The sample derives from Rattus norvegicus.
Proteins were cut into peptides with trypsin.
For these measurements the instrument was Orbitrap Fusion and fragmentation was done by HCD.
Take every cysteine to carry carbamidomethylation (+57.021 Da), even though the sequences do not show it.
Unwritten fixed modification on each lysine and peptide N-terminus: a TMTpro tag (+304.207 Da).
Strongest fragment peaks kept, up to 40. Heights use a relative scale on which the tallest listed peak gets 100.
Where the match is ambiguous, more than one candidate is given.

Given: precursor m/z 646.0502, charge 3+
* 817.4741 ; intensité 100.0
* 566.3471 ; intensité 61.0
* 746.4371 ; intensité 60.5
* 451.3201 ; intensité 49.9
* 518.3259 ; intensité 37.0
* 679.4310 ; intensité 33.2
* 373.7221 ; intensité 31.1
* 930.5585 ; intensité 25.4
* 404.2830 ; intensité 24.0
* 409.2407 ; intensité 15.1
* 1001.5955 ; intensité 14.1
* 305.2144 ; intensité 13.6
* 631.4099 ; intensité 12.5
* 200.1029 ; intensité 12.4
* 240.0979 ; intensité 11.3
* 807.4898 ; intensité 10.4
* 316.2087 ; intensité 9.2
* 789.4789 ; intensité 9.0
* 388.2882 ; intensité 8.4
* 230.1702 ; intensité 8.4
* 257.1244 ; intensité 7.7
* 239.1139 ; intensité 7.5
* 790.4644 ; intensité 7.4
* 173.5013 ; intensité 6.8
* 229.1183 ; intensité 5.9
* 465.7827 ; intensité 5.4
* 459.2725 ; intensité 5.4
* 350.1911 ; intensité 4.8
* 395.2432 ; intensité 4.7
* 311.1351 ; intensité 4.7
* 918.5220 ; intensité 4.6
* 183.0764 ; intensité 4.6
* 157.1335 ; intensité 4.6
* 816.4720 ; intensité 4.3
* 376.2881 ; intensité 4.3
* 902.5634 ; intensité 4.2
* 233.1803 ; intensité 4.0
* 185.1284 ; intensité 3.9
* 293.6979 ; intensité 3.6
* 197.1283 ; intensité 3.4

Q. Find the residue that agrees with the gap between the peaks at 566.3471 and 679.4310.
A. Between the peaks lies a gap of 113.0839, matching leucine or isoleucine (L/I), for which the residue mass is 113.0841.

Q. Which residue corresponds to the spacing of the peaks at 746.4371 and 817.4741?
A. The observed gap, 71.0370, agrees with the residue mass of alanine (A), 71.0371.

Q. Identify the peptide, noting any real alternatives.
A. VNLDALAQQLDK
Match probability: 0.99

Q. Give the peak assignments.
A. internal-AL-CO = 157.1335, internal-AL = 185.1284, internal-AQ = 200.1029, internal-LD = 229.1183, internal-QQ = 257.1244, intact tag = 305.2144, a1 = 376.2881, y4-H2O^2+ = 395.2432, b1 = 404.2830, y1 = 451.3201, y5-H2O^2+ = 459.2725, b2 = 518.3259, y2 = 566.3471, b3 = 631.4099, y3 = 679.4310, b4 = 746.4371, y4-H2O = 789.4789, y4-NH3 = 790.4644, y4 = 807.4898, b5 = 817.4741, a6 = 902.5634, y5-NH3 = 918.5220, b6 = 930.5585, b7 = 1001.5955

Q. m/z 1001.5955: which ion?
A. That's b7 at m/z 1001.5955, in other words the first 7 residues (VNLDALA), charge 1+.